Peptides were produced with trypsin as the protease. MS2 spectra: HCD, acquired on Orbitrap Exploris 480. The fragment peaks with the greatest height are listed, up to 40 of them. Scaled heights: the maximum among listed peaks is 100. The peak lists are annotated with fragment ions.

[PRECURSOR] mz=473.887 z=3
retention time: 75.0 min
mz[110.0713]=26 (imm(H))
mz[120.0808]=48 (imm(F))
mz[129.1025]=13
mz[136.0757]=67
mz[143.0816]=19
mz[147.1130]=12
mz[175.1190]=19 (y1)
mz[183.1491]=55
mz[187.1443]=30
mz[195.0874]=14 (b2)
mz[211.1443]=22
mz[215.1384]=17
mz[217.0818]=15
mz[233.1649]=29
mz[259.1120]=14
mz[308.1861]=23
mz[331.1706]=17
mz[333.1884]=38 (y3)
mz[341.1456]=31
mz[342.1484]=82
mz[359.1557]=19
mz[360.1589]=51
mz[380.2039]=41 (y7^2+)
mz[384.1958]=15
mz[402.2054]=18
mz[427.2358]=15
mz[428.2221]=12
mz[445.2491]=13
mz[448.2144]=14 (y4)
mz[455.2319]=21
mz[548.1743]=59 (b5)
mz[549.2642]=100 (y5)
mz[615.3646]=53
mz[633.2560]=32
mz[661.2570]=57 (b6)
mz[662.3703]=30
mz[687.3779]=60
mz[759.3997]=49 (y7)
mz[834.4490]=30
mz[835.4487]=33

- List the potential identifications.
  HGFC(+45.99)GIPITDTGR - secure

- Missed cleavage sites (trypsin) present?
  It has none.

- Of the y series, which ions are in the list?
  y1, y3, y4, y5 and y7.